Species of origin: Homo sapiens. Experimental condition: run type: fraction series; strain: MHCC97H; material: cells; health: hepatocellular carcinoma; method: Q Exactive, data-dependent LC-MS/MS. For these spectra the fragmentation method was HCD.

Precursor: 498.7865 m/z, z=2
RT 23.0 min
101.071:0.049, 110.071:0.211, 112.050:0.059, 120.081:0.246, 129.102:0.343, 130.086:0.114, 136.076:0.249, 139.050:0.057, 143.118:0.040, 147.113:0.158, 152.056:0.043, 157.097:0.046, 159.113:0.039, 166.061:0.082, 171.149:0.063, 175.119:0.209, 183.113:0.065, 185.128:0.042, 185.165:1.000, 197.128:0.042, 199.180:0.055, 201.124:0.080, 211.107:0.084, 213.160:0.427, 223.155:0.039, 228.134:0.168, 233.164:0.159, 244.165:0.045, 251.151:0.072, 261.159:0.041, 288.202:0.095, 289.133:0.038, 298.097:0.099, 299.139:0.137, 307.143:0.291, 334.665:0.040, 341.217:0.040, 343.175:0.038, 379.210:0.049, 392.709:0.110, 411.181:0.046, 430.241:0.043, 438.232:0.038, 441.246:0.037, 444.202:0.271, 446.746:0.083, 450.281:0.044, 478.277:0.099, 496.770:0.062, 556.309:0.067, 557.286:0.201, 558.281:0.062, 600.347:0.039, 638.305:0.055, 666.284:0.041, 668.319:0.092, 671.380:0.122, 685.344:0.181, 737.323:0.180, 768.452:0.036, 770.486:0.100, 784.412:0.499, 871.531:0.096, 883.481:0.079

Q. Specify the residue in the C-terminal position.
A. K, lysine.

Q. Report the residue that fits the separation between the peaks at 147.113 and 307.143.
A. The gap is 160.030, which matches cysteine (C) with carbamidomethylation, residue mass 160.031.

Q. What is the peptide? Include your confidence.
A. LVVQLHC[+57.0215]K
Confidence in the match: secure

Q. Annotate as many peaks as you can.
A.
| m/z | ion |
|---|---|
| 185.165 | a2 |
| 784.412 | y6 |
| 213.160 | b2 |
| 129.102 | y1-H2O |
| 307.143 | y2 |
| 444.202 | y3 |
| 110.071 | imm. H |
| 557.286 | y4 |
| 685.344 | y5 |
| 228.134 | internal VQ |
| 147.113 | y1 |
| 130.086 | y1-NH3 |
| 392.709 | y6++ |
| 478.277 | internal VQLH |
| 298.097 | internal HC[+57.0215] |
| 668.319 | y5-NH3 |
| 883.481 | y7 |
| 251.151 | internal LH |
| 379.210 | internal QLH |
| 101.071 | imm. Q |
| 411.181 | internal LHC[+57.0215] |
| 341.217 | internal VQL |
| 334.665 | y5-NH3++ |
| 223.155 | internal LH-CO |
| 343.175 | y5++ |
| 289.133 | y2-H2O |

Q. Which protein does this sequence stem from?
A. Cell cycle checkpoint control protein RAD9A (RAD9A, Q99638), residues 108 to 115.